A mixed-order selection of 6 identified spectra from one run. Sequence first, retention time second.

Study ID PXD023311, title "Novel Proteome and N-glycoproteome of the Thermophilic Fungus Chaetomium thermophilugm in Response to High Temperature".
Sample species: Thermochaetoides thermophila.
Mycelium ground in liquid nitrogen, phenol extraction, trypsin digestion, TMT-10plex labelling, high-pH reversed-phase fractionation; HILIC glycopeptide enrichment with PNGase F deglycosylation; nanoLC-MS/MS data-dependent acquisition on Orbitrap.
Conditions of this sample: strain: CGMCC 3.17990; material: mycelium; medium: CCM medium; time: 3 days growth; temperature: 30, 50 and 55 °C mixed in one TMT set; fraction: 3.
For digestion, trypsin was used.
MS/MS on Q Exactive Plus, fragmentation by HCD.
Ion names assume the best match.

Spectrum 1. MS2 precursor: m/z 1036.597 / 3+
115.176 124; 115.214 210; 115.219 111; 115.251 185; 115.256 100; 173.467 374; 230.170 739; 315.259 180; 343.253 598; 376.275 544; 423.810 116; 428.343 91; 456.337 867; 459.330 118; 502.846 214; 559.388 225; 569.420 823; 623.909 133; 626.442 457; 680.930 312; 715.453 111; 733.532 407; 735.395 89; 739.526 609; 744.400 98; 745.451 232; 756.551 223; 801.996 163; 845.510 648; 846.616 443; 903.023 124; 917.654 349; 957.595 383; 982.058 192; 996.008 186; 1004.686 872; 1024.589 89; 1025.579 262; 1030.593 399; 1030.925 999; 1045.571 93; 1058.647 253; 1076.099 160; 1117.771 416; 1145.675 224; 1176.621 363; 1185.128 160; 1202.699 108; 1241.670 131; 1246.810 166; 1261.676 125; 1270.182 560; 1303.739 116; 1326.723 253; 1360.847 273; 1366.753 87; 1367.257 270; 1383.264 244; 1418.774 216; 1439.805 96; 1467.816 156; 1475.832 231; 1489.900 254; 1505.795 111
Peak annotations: [(376.275, "y1"), (733.532, "y2"), (846.616, "y3"), (423.810, "y3++"), (917.654, "y4"), (459.330, "y4++"), (1004.686, "y5"), (502.846, "y5++"), (1117.771, "y6"), (559.388, "y6++"), (1246.810, "y7"), (623.909, "y7++"), (1360.847, "y8"), (680.930, "y8++"), (1489.900, "y9"), (745.451, "y9++"), (801.996, "y10++"), (845.510, "y11++"), (903.023, "y12++"), (982.058, "y14++"), (1025.579, "y15++"), (1076.099, "y16++"), (1185.128, "y17++"), (1241.670, "y18++"), (1270.182, "y19++"), (1326.723, "y20++"), (1383.264, "y21++"), (343.253, "b1"), (456.337, "b2"), (569.420, "b3"), (626.442, "b4"), (739.526, "b5"), (957.595, "b6"), (1058.647, "b7"), (1145.675, "b8"), (1202.699, "b9"), (1303.739, "b10"), (1418.774, "b11"), (1505.795, "b12"), (1366.753, "b21++"), (1176.621, "y17-NH3++"), (1261.676, "y19-NH3++"), (315.259, "a1"), (428.343, "a2"), (1030.593, "parent-H2O+++"), (1030.925, "parent-NH3+++"), (230.170, "intact tag"), (1367.257, "b21++ iso1")]
Best candidate: (+229.16)-LLLGIW(+31.99)TSGTDSIENELSALK(+229.16)K(+229.16)
How sure: strong
Eluted at 35.8 min

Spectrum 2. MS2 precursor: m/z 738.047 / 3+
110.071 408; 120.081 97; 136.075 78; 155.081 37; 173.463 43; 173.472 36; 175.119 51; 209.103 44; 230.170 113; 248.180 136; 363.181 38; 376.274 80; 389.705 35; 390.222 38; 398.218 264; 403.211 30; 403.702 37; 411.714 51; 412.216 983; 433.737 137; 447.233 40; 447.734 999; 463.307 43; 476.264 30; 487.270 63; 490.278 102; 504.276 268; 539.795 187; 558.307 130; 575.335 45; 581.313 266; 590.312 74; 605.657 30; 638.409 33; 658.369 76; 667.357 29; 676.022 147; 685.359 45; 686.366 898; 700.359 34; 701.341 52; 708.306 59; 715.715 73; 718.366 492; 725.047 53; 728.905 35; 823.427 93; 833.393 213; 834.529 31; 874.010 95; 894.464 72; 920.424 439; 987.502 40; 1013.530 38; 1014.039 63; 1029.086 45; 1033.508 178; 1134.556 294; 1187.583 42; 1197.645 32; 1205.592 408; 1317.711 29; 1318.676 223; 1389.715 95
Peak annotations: [(175.119, "y1"), (363.181, "y3"), (476.264, "y4"), (590.312, "y5"), (718.366, "y6"), (833.393, "y7"), (920.424, "y8"), (1033.508, "y9"), (1134.556, "y10"), (1205.592, "y11"), (1318.676, "y12"), (1389.715, "y13"), (487.270, "b2"), (558.307, "b3"), (686.366, "b4"), (823.427, "b5"), (412.216, "b5++"), (894.464, "b6"), (447.734, "b6++"), (504.276, "b7++"), (539.795, "b8++"), (701.341, "y6-NH3"), (1187.583, "y11-H2O"), (403.211, "b5-H2O++"), (403.702, "b5-NH3++"), (581.313, "b9-H2O++"), (658.369, "a4"), (209.103, "int HA"), (110.071, "immonium H"), (230.170, "intact tag")]
Best candidate: (+229.16)-EQAQHAIATLSN(+0.98)QNLMGR
How sure: very strong
Eluted at 19.4 min

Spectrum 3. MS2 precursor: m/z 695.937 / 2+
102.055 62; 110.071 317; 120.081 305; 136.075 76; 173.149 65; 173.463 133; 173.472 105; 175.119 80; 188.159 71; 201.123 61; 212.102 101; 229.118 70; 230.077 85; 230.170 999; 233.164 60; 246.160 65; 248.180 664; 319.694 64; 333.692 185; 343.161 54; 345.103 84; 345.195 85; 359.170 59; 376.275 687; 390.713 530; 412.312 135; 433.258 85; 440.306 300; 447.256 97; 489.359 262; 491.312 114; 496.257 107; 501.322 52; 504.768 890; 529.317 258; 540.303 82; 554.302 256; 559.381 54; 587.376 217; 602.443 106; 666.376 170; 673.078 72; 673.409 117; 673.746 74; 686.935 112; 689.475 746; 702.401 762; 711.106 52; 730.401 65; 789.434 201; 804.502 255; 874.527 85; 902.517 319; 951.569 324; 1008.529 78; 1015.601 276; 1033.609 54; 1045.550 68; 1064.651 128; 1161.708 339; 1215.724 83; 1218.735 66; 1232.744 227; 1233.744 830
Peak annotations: [(376.275, "y1"), (489.359, "y2"), (602.443, "y3"), (689.475, "y4"), (804.502, "y5"), (951.569, "y6"), (1064.651, "y7"), (440.306, "b2"), (587.376, "b3"), (702.401, "b4"), (789.434, "b5"), (902.517, "b6"), (1015.601, "b7"), (412.312, "a2"), (559.381, "a3"), (874.527, "a6"), (686.935, "parent-H2O++"), (120.081, "immonium F"), (230.170, "intact tag")]
Best candidate: (+229.16)-PLFDSLIK(+229.16)
How sure: very strong
Eluted at 32.7 min

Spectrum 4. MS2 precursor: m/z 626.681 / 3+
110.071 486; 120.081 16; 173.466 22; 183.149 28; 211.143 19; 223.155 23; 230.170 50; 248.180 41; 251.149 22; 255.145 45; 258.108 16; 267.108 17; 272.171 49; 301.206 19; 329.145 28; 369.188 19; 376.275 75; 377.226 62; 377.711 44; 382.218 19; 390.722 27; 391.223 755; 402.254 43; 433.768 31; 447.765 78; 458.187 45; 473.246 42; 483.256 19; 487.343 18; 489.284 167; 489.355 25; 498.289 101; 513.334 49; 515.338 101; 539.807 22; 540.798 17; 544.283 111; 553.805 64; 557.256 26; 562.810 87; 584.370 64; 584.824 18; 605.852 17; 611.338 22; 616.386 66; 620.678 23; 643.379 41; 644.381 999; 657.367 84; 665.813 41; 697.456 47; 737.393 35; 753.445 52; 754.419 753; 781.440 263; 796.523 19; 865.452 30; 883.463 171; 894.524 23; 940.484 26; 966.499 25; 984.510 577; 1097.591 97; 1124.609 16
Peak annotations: [(272.171, "y2"), (473.246, "y4"), (544.283, "y5"), (657.367, "y6"), (754.419, "y7"), (377.711, "y7++"), (883.463, "y8"), (984.510, "y9"), (1097.591, "y10"), (301.206, "b1"), (402.254, "b2"), (515.338, "b3"), (644.381, "b4"), (781.440, "b5"), (391.223, "b5++"), (894.524, "b6"), (447.765, "b6++"), (498.289, "b7++"), (1124.609, "b8"), (562.810, "b8++"), (611.338, "b9++"), (255.145, "y2-NH3"), (369.188, "y3-NH3"), (737.393, "y7-NH3"), (865.452, "y8-H2O"), (966.499, "y9-H2O"), (382.218, "b5-H2O++"), (489.284, "b7-H2O++"), (553.805, "b8-H2O++"), (487.343, "a3"), (616.386, "a4"), (753.445, "a5"), (620.678, "parent-H2O+++"), (183.149, "int PL-CO"), (211.143, "int PL"), (223.155, "int HI-CO"), (251.149, "int HI"), (267.108, "int EH"), (483.256, "int PLASN"), (110.071, "immonium H"), (230.170, "intact tag")]
Best candidate: (+229.16)-ATLEHITEPLASNPR
How sure: very strong
Eluted at 18.8 min

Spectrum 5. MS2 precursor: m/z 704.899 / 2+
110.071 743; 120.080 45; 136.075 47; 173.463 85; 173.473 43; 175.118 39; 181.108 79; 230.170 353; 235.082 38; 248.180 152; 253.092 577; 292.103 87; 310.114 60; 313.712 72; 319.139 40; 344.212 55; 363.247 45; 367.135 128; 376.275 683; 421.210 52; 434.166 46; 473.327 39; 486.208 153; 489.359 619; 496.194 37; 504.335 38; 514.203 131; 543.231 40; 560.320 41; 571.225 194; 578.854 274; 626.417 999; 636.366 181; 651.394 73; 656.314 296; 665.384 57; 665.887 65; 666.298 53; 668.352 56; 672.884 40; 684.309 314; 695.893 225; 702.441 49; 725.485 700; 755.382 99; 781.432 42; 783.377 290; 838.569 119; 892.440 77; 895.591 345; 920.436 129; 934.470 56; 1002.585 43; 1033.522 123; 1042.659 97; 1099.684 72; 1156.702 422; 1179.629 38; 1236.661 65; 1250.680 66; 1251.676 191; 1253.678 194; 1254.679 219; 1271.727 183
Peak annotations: [(376.275, "y1"), (489.359, "y2"), (626.417, "y3"), (725.485, "y4"), (838.569, "y5"), (895.591, "y6"), (1042.659, "y7"), (1099.684, "y8"), (1156.702, "y9"), (578.854, "y9++"), (1271.727, "y10"), (636.366, "y10++"), (253.092, "b2"), (310.114, "b3"), (367.135, "b4"), (514.203, "b5"), (571.225, "b6"), (684.309, "b7"), (783.377, "b8"), (920.436, "b9"), (1033.522, "b10"), (235.082, "b2-H2O"), (292.103, "b3-H2O"), (496.194, "b5-H2O"), (666.298, "b7-H2O"), (486.208, "a5"), (543.231, "a6"), (656.314, "a7"), (755.382, "a8"), (892.440, "a9"), (695.893, "parent-H2O++"), (319.139, "int GGFG"), (110.071, "immonium H"), (120.080, "immonium F"), (230.170, "intact tag")]
Best candidate: HDGGFGIVHLK(+229.16)
How sure: very strong
Eluted at 16.9 min

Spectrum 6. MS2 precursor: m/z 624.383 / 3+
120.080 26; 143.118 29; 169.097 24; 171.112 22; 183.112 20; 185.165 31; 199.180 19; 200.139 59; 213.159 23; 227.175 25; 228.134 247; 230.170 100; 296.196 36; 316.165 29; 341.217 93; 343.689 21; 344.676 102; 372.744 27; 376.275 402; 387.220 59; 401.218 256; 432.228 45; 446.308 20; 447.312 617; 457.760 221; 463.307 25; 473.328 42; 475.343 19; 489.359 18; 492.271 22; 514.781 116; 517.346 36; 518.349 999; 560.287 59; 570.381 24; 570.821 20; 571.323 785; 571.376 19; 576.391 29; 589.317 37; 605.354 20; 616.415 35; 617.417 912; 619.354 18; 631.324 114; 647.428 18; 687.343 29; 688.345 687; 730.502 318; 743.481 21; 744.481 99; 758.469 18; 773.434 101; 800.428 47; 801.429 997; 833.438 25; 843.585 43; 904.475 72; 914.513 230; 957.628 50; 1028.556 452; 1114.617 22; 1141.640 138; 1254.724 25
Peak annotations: [(376.275, "y1"), (447.312, "y2"), (518.349, "y3"), (617.417, "y4"), (730.502, "y5"), (843.585, "y6"), (957.628, "y7"), (432.228, "b2"), (560.287, "b3"), (631.324, "b4"), (688.345, "b5"), (801.429, "b6"), (914.513, "b7"), (1028.556, "b8"), (1141.640, "b9"), (1254.724, "b10"), (773.434, "a6"), (143.118, "int GI-CO"), (171.112, "int GI"), (185.165, "int LV-CO"), (199.180, "int IL-CO"), (200.139, "int LN-CO"), (213.159, "int LV"), (227.175, "int IL"), (228.134, "int LN"), (341.217, "int ILN"), (230.170, "intact tag")]
Best candidate: (+229.16)-SDQAGILNLLVAAK(+229.16)
How sure: very strong
Eluted at 33.9 min